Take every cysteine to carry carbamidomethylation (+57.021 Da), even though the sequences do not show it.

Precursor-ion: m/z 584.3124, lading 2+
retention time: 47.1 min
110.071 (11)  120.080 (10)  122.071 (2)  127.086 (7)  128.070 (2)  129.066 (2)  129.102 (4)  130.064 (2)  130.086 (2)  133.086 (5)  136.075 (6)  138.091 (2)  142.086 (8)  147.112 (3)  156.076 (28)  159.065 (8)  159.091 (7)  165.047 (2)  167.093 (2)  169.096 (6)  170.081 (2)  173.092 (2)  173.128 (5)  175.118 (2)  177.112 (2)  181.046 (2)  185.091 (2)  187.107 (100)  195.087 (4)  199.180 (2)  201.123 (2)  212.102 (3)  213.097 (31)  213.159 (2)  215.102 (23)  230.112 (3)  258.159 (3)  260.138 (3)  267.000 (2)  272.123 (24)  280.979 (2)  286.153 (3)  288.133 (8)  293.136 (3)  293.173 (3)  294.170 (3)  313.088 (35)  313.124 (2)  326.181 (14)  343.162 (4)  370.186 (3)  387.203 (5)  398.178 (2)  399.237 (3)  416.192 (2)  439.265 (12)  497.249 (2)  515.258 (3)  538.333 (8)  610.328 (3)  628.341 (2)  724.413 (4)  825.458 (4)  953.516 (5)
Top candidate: DVGATWVILGH
Estimated probability: 0.99
Formula: C54H82N14O15
Mass error: +1.6 ppm
Bonds covered: 9 of 10
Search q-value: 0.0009
Residues whose order the peaks leave open: D1-V2
Fragment assignments: {"187.11": "a_2", "213.10": "y_2", "156.08": "y_1", "272.12": "b_3", "215.10": "b_2", "326.18": "y_3", "439.27": "y_4", "110.07": "imm H", "538.33": "y_5", "288.13": "internal TW", "159.09": "imm W", "387.20": "internal TWV", "953.52": "y_9", "724.41": "y_6", "825.46": "y_7", "195.09": "y_2-H2O", "343.16": "b_4", "258.16": "internal WV-CO", "286.15": "internal WV", "260.14": "internal TW-CO", "230.11": "internal GAT", "212.10": "internal GAT-H2O", "399.24": "internal WVI", "129.07": "internal GA", "213.16": "internal VI", "173.09": "internal AT", "416.19": "internal GATW"}

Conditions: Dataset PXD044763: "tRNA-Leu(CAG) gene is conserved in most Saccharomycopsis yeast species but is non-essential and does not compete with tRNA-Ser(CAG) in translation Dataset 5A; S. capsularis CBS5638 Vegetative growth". Origin (species): Saccharomycopsis capsularis. The study asks whether the tRNA-Leu(CAG) gene retained in Saccharomycopsis yeasts takes part in translation of CUG codons, which are normally read as serine. This dataset holds proteomics of S. capsularis strain CBS5638 grown vegetatively, with peptide fractions and a whole cell lysate analysed to check whether CUG sites are translated as Ser or Leu. Sample details: strain: CBS5638; material: cells; time: 3 days (vegetative growth); medium: YPD agar. The proteins underwent trypsin digestion. Mass spectrometer: Q Exactive. Fragmentation method: HCD.